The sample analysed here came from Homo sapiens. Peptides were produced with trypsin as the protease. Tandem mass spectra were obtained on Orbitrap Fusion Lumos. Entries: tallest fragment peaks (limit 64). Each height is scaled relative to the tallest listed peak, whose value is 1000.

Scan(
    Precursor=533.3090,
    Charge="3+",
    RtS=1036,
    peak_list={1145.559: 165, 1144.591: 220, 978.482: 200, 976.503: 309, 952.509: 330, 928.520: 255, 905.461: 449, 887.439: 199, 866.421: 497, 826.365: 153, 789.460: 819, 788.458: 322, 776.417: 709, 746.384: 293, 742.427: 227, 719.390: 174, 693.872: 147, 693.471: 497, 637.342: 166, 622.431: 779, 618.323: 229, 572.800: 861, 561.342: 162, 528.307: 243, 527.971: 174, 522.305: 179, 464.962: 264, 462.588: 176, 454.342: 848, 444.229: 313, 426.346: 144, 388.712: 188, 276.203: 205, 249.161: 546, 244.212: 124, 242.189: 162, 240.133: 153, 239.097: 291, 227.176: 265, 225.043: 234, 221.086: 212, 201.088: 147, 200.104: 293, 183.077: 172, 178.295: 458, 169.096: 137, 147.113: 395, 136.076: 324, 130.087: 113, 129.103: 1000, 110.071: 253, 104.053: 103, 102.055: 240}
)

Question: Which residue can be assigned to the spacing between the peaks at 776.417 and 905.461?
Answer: Peak-to-peak difference 129.044; matches glutamate (E), residue mass 129.043.

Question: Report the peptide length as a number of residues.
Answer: Residues: 15.

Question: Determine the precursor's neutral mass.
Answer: Using (m/z − 1.00728) × 3, the mass is 1596.905 Da.

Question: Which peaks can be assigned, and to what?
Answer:
immonium E	102.055
y1-H2O	129.103
y1-NH3	130.087
y1	147.113
internal PAA	240.133
b2	242.189
b5(2+)	276.203
y7(2+)	388.712
a4	426.346
y8-H2O(2+)	444.229
b4	454.342
y11(2+)	572.800
b6	622.431
b7	693.471
y6	719.390
y7	776.417
y8-H2O	887.439
y8	905.461
y9	976.503
y11	1144.591

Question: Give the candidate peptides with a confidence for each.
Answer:
1) KLLVPAAEGEDSLKK: 0.99

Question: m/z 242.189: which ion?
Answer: You are looking at b2 at m/z 242.189, which corresponds to the first 2 residues (KL), charge 1+.

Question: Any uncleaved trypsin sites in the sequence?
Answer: The enzyme failed to cut after K1 and K14, giving a count of 2.

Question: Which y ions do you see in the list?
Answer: y1, y6, y7, y8, y9 and y11.